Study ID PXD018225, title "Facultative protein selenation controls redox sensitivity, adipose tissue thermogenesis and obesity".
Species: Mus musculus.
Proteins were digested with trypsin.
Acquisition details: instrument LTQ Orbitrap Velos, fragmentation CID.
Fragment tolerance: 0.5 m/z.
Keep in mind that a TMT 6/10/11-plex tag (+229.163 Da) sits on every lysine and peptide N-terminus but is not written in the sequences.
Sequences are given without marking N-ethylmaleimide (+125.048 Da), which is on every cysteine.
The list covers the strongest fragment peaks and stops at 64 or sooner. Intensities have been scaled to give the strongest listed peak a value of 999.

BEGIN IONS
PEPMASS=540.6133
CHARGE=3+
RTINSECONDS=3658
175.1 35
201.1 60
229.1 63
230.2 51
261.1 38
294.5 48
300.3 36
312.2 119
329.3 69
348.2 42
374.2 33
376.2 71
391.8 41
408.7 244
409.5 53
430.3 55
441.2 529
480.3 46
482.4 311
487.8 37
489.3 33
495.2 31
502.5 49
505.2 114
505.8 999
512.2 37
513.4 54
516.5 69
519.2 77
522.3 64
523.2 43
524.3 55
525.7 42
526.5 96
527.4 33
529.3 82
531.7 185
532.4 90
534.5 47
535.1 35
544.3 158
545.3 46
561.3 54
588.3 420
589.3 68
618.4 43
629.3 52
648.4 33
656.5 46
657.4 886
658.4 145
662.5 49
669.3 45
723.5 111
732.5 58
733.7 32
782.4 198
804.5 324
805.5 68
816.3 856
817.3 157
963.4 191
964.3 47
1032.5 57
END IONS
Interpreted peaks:
175.1,y1+
312.2,y2+
441.2,y3+
588.3,y4+
816.3,y5+
408.7,y5++
963.4,y6+
482.4,y6++
329.3,b1+
430.3,b2+
544.3,b3+
657.4,b4+
804.5,b5+
1032.5,b6+
723.5,b9++
545.3,b3+ isotope
589.3,y4+ isotope
658.4,b4+ isotope
805.5,b5+ isotope
817.3,y5+ isotope
964.3,y6+ isotope
Top hit: VTNLFCFEHR
How sure: 0.99
PTMs: only the fixed ones
Molecular formula: C71[13C]4H111N18[15N]O19S
Mass error: +3.2 ppm
Intensity explained: 59%
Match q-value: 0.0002
Protein: Zinc finger protein-like 1 (Zfpl1, Q9DB43)
Species: Mus musculus
Observed mass: 1618.818 Da
Residues whose order the peaks leave open: none